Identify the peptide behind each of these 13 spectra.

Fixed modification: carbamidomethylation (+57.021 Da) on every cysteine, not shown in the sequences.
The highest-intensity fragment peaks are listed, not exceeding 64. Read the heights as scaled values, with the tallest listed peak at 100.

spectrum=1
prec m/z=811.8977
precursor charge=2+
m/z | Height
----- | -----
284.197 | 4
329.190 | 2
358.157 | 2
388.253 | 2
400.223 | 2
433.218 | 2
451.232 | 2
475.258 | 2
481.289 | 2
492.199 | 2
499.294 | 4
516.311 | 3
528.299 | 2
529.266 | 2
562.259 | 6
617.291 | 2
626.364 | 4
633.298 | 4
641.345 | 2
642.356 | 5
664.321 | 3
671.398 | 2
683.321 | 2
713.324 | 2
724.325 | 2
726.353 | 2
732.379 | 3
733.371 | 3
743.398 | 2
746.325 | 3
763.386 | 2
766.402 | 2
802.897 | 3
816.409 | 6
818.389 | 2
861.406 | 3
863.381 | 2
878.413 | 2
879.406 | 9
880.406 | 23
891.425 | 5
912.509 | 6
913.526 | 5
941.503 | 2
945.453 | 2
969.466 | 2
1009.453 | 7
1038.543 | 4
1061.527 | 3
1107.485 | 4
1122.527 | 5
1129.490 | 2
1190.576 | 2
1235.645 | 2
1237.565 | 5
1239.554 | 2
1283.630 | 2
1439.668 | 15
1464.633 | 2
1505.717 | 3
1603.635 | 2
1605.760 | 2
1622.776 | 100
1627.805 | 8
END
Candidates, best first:
  (pyro)-QALHEAVEMDQAIGK - high, 90%
Molecular formula: C69H111N19O24S; Calculated monoisotopic mass: 1621.7770 Da; Stretches of unproven order: Q1-L3, M9-D10, A12-K15
Peak assignments: y4 at 388.25 | b4 at 433.22 | y5-NH3 at 499.29 | y5 at 516.31 | b5 at 562.26 | b6 at 633.30 | y12^2+ at 664.32 | b7 at 732.38 | precursor-H2O^2+ at 802.90 | b8 at 861.41 | y8 at 891.43 | y10 at 1061.53 | b10 at 1107.49 | y11 at 1190.58 | precursor at 1622.78

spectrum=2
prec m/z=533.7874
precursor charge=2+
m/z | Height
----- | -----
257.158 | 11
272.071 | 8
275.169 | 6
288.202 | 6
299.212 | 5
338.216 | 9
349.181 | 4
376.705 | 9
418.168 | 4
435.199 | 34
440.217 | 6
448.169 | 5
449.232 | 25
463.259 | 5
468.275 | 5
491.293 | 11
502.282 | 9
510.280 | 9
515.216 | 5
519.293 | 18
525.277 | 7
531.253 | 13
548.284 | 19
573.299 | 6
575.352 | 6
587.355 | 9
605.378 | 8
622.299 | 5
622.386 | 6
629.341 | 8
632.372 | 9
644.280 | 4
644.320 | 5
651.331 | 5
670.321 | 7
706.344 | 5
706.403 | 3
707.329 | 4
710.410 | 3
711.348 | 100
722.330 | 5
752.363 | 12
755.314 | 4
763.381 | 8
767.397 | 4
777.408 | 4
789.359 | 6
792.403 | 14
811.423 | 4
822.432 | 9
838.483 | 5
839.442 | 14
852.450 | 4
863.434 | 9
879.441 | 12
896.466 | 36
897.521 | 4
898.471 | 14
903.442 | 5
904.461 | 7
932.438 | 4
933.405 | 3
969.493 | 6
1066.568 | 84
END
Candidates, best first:
  GLGKYICQK - very high, 99%
Molecular formula: C47H79N13O13S; Calculated monoisotopic mass: 1065.5641 Da; Species: Mus musculus; Stretches of unproven order: G1-L2, Q8-K9
Peak assignments: y2-H2O at 257.16 | y2 at 275.17 | b4-H2O at 338.22 | y3-NH3 at 418.17 | y3 at 435.20 | y7-NH3^2+ at 440.22 | a5 at 491.29 | b5 at 519.29 | precursor-NH3^2+ at 525.28 | y4-NH3 at 531.25 | y4 at 548.28 | b6 at 632.37 | y5 at 711.35 | b7 at 792.40 | y6-NH3 at 822.43 | y6 at 839.44 | y7-NH3 at 879.44 | y7 at 896.47 | b8-NH3 at 903.44 | precursor at 1066.57

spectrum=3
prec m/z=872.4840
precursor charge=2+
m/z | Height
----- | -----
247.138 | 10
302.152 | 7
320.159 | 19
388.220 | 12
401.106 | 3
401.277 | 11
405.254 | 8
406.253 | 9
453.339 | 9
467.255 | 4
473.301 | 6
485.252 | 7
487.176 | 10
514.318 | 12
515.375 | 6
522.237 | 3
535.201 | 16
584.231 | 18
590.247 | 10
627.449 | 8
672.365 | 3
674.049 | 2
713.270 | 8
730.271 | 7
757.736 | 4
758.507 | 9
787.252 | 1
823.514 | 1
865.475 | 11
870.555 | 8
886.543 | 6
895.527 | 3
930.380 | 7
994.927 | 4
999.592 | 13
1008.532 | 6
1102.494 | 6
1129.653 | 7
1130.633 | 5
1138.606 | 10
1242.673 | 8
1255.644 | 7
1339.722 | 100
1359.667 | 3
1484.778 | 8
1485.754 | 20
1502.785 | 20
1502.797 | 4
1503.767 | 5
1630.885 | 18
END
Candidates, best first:
  LKYPNENEEILLLR - high, 90%
Molecular formula: C79H130N20O24; Calculated monoisotopic mass: 1742.9567 Da; Stretches of unproven order: N5-E6, N7-E9, I10-R14
Peak assignments: b3-NH3 at 388.22 | b3 at 405.25 | int PNENE at 584.23 | y5 at 627.45 | y8 at 999.59 | y10 at 1242.67 | y11 at 1339.72 | y12-H2O at 1484.78 | y12-NH3 at 1485.75 | y12 at 1502.79 | y13 at 1630.89

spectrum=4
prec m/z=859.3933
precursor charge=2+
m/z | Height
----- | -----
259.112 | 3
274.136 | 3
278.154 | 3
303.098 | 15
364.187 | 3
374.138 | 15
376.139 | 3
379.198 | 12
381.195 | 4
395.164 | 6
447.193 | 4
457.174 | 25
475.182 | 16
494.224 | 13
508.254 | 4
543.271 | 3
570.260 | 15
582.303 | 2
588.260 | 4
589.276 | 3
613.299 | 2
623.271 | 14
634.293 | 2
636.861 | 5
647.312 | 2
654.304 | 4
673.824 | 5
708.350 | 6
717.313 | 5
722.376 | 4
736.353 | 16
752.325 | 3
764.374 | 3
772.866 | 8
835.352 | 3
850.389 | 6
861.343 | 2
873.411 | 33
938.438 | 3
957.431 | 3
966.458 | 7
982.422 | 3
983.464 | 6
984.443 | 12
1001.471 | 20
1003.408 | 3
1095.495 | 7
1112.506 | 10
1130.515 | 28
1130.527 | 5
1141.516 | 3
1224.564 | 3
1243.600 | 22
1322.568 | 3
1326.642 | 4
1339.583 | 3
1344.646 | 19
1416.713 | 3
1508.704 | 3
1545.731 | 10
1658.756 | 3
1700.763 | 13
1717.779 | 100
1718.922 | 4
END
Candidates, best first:
  (ac)-MEATLEQHLEDTMK - very high, 99%
Molecular formula: C71H116N18O27S2; Calculated monoisotopic mass: 1716.7699 Da; Species: Mus musculus; Stretches of unproven order: M13-K14
Peak assignments: y2 at 278.15 | b2 at 303.10 | b3 at 374.14 | y3 at 379.20 | int EQH at 395.16 | a4 at 447.19 | b4-H2O at 457.17 | b4 at 475.18 | y4 at 494.22 | int LEQH at 508.25 | b5-H2O at 570.26 | b5 at 588.26 | y10-H2O^2+ at 613.30 | y5 at 623.27 | y12^2+ at 708.35 | b6 at 717.31 | y6 at 736.35 | y13^2+ at 772.87 | precursor-H2O^2+ at 850.39 | y7 at 873.41 | b8 at 982.42 | y8-H2O at 983.46 | y8-NH3 at 984.44 | y8 at 1001.47 | y9-H2O at 1112.51 | y9 at 1130.52 | b10 at 1224.56 | y10 at 1243.60 | b11-NH3 at 1322.57 | y11-H2O at 1326.64 | b11 at 1339.58 | y11 at 1344.65 | precursor at 1717.78

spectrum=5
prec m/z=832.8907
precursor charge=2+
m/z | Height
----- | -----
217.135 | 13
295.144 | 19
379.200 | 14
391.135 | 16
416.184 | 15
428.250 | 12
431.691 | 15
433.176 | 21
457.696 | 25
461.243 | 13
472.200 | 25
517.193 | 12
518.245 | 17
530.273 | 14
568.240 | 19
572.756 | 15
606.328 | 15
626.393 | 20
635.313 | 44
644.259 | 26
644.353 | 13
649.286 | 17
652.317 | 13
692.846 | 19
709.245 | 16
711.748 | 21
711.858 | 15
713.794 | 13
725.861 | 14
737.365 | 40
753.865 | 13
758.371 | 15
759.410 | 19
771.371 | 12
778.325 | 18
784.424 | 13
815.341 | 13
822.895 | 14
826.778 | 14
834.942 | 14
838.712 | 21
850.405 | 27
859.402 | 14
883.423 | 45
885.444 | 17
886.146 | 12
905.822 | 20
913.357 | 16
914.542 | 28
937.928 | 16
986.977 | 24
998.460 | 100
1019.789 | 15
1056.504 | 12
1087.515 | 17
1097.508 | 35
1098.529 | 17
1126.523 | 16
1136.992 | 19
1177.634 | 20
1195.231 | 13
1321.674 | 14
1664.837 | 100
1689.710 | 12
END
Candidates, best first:
  FSADFVDFTSQCLK - high, 90%
Molecular formula: C75H109N17O24S; Calculated monoisotopic mass: 1663.7552 Da; Species: Mus musculus; Stretches of unproven order: F1-F5, F8-T9, S10-K14
Peak assignments: y4-H2O at 530.27 | b5 at 568.24 | y5 at 635.31 | b6-H2O at 649.29 | y7 at 883.42 | y8 at 998.46 | y9 at 1097.51

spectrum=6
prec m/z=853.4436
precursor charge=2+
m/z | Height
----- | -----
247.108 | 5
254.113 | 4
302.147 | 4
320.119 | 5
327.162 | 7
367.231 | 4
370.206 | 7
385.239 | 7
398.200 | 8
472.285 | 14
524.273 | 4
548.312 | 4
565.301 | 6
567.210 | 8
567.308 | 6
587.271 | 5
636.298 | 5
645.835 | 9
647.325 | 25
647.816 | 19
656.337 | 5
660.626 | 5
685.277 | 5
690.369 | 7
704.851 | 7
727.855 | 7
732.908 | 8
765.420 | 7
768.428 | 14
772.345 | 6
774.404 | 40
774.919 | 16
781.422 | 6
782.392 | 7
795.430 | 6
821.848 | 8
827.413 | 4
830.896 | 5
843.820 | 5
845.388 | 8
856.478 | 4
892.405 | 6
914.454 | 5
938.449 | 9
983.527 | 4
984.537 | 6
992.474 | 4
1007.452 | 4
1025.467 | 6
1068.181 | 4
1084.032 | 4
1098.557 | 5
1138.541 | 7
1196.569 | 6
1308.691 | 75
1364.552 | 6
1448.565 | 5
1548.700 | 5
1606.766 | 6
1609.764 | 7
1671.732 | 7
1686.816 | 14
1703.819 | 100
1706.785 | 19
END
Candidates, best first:
  ASPAAPLDGASPAQPSIR - high, 90%
Molecular formula: C73H120N22O25; Calculated monoisotopic mass: 1704.8795 Da; Species: Mus musculus; Stretches of unproven order: A1-S2, P3-A4, P6-L7, G9-S11, P12-Q14, P15-R18
Peak assignments: b4 at 327.16 | a5 at 370.21 | b5 at 398.20 | y4 at 472.29 | y13-H2O^2+ at 645.84 | y14^2+ at 690.37 | y16-H2O^2+ at 765.42 | y7 at 768.43 | y16^2+ at 774.40 | b11 at 938.45 | y10 at 983.53 | y11 at 1098.56 | y13 at 1308.69

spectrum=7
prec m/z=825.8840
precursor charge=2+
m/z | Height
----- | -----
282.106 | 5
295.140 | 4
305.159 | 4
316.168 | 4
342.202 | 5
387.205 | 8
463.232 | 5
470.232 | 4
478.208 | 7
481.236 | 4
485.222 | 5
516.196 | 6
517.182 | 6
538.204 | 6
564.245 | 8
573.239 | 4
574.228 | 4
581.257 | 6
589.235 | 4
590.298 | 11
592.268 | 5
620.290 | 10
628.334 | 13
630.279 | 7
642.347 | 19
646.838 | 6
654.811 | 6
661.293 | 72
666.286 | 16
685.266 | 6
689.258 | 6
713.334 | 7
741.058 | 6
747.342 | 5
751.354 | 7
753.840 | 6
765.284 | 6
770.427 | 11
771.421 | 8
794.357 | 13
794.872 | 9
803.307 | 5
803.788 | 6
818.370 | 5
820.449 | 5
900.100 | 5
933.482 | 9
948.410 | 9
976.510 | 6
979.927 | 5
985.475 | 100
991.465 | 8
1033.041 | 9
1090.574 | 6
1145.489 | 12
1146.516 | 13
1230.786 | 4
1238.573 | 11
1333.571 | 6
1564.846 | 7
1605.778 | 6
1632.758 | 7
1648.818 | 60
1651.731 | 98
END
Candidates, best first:
  FGISTCPQVPMEER - high, 90%
Molecular formula: C70H111N19O23S2; Calculated monoisotopic mass: 1649.7542 Da; Species: Mus musculus; Stretches of unproven order: F1-I3, S4-T5, P7-V9, M11-R14
Peak assignments: b4-H2O at 387.21 | y4 at 564.25 | y5 at 661.29 | b6 at 666.29 | y8 at 985.48 | y9 at 1145.49 | y11 at 1333.57

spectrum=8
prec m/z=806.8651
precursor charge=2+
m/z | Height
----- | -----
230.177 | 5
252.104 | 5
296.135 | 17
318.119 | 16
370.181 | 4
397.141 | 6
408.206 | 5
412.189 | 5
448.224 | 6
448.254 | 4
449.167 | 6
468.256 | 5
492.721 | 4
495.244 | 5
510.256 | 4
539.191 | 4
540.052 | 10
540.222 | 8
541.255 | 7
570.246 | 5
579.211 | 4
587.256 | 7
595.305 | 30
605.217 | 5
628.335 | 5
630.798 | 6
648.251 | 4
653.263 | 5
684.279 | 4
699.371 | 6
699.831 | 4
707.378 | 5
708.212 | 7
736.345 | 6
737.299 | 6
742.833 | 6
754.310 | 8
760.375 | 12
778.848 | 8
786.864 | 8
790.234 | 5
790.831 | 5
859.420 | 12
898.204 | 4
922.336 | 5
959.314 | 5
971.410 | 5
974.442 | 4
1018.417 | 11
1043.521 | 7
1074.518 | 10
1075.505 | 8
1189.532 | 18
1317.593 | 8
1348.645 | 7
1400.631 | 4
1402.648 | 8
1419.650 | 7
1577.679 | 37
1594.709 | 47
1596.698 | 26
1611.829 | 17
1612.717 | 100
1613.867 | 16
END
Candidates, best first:
  GHTQDTNTYFLCR - high, 90%
Molecular formula: C68H101N21O23S; Calculated monoisotopic mass: 1611.7100 Da; Species: Mus musculus; Stretches of unproven order: G1-T3, T6-N7, T8-Y9, F10-R13
Peak assignments: b3 at 296.14 | y2-NH3 at 318.12 | int TYF at 412.19 | y4 at 595.31 | b11-H2O^2+ at 630.80 | b7-NH3 at 737.30 | b7 at 754.31 | y6 at 859.42 | b9 at 1018.42 | y8 at 1074.52 | y9 at 1189.53 | y10 at 1317.59 | y11-H2O at 1400.63 | precursor at 1612.72

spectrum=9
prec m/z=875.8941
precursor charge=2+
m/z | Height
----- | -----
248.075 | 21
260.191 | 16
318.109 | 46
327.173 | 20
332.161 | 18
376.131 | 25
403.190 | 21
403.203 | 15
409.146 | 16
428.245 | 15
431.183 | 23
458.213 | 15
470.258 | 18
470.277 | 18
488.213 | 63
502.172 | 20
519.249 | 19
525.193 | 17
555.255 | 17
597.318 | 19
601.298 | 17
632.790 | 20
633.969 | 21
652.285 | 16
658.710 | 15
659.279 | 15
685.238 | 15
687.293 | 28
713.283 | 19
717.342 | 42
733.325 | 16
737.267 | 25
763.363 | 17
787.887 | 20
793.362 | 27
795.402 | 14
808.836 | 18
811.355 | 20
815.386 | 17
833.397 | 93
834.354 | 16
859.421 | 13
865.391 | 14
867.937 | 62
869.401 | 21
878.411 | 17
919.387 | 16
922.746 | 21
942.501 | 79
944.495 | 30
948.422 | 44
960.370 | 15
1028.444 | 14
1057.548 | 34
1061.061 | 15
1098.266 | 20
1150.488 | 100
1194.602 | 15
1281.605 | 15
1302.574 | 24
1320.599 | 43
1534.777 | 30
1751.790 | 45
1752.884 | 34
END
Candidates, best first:
  TNQSGLERCEGEQDK - high, 90%
Molecular formula: C67H111N23O30S; Calculated monoisotopic mass: 1749.7588 Da; Species: Mus musculus; Stretches of unproven order: T1-S4, E7-G11, E12-K15
Peak assignments: b5 at 488.21 | y4 at 519.25 | b6 at 601.30 | y11-NH3^2+ at 652.29 | y6-H2O at 687.29 | y9 at 1150.49 | y11-H2O at 1302.57 | y11 at 1320.60

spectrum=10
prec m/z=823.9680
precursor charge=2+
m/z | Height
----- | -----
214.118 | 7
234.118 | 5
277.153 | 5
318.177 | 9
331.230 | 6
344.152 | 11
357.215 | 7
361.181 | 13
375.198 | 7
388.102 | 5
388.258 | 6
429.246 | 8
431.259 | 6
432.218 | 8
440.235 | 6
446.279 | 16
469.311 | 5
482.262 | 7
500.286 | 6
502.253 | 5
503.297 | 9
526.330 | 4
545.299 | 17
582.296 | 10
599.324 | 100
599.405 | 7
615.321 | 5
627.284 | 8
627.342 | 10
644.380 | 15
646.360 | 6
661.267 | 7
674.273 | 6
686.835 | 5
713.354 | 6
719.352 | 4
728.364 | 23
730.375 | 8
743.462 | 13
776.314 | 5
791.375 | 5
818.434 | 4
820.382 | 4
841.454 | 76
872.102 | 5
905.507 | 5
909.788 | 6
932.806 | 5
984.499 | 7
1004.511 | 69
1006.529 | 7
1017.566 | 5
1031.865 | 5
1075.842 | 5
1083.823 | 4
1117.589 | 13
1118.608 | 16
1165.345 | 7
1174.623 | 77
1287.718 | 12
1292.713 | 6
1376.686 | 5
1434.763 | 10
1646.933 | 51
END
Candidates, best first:
  KNICQFLIEIGLAK - high, 90%
Molecular formula: C75H127N19O20S; Calculated monoisotopic mass: 1645.9225 Da; Species: Mus musculus; Stretches of unproven order: K1-I3, C4-F6, E9-I10, L12-K14
Peak assignments: y3 at 331.23 | y4 at 388.26 | b5-NH3 at 627.28 | y11^2+ at 646.36 | y7 at 743.46 | b6 at 791.38 | b8 at 1017.57 | precursor at 1646.93

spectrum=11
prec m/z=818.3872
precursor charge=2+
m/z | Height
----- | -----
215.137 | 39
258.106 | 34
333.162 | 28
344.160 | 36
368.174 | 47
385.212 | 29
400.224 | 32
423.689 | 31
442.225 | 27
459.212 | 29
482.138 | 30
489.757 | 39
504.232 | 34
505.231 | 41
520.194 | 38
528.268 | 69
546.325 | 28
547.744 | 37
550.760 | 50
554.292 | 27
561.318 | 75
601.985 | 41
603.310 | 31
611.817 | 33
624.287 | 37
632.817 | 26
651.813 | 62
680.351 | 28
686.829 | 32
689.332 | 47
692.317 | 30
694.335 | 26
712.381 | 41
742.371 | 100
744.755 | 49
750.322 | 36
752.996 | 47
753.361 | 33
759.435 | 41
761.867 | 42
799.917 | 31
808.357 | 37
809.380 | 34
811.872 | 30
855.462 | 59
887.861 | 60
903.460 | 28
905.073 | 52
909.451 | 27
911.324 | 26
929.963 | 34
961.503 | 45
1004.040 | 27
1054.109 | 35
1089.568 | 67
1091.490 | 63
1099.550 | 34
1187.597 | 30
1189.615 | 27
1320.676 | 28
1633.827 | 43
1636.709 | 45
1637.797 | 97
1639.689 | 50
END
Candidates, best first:
  GEFDANFIEDLTHK - high, 90%
Molecular formula: C73H106N18O25; Calculated monoisotopic mass: 1634.7577 Da; Species: Mus musculus; Stretches of unproven order: G1-F3, N6-F7, E9-L11, T12-K14
Peak assignments: y3 at 385.21 | b5 at 520.19 | y11^2+ at 651.81 | y6 at 742.37 | precursor-H2O^2+ at 809.38 | y7 at 855.46 | y9-NH3 at 1099.55 | y10 at 1187.60

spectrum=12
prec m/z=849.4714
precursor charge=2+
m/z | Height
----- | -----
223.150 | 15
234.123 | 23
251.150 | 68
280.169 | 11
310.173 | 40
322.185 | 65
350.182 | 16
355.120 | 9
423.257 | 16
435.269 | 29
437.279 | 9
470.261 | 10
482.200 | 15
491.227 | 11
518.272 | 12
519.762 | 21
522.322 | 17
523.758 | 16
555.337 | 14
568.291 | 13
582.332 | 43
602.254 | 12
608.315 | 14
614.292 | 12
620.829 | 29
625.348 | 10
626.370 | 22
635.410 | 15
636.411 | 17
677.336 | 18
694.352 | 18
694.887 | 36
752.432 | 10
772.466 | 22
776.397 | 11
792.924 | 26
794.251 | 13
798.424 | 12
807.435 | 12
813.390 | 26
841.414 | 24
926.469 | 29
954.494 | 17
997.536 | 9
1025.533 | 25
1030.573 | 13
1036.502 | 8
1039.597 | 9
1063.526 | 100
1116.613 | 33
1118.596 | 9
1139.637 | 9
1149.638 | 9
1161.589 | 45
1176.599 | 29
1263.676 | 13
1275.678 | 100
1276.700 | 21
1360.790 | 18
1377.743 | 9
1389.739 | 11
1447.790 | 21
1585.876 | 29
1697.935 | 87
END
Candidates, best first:
  LHALFSQEHLVIYK - very high, 99%
Molecular formula: C81H124N20O20; Calculated monoisotopic mass: 1696.9301 Da; Species: Mus musculus; Stretches of unproven order: S6-E8, Y13-K14
Peak assignments: a2 at 223.15 | b2 at 251.15 | y2 at 310.17 | b3 at 322.19 | y3 at 423.26 | b4 at 435.27 | int SQEH at 482.20 | y4 at 522.32 | b9-NH3^2+ at 523.76 | b5 at 582.33 | y5 at 635.41 | b12^2+ at 694.89 | y6 at 772.47 | y13^2+ at 792.92 | b8 at 926.47 | b9 at 1063.53 | y9 at 1116.61 | b10 at 1176.60 | y10 at 1263.68 | b11 at 1275.68 | y12 at 1447.79 | precursor at 1697.94

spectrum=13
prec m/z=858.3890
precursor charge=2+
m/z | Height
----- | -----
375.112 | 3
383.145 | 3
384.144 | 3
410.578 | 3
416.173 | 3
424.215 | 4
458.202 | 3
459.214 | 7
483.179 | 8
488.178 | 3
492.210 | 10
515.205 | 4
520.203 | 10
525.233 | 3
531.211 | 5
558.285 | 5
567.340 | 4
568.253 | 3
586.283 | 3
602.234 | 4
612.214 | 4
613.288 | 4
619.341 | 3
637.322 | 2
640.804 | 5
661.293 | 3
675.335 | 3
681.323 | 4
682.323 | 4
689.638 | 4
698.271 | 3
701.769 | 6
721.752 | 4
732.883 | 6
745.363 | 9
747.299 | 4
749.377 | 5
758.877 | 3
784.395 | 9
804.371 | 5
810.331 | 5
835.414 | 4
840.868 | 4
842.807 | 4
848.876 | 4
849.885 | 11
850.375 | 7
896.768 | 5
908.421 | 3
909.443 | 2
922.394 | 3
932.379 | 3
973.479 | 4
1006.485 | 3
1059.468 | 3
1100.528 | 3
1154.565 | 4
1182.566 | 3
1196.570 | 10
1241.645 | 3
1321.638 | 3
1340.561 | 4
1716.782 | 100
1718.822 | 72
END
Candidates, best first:
  MNHHPEWFNVYNK - high, 90%
Molecular formula: C79H106N22O20S; Calculated monoisotopic mass: 1714.7674 Da; Species: Mus musculus; Stretches of unproven order: M1-H3, P5-W7, N9-V10, Y11-K13
Peak assignments: b3 at 383.15 | y3 at 424.22 | a4 at 492.21 | b4 at 520.20 | b8-H2O^2+ at 531.21 | y5 at 637.32 | y6 at 784.40 | precursor-NH3^2+ at 849.89 | b7 at 932.38 | y9 at 1196.57

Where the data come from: The origin of the sample is Mus musculus. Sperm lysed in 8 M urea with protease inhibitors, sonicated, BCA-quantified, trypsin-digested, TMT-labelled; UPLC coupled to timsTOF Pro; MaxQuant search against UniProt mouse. Proteolysis was carried out with trypsin. The measurements were made on timsTOF Pro. Note that fragments of known charge are reported as if singly charged.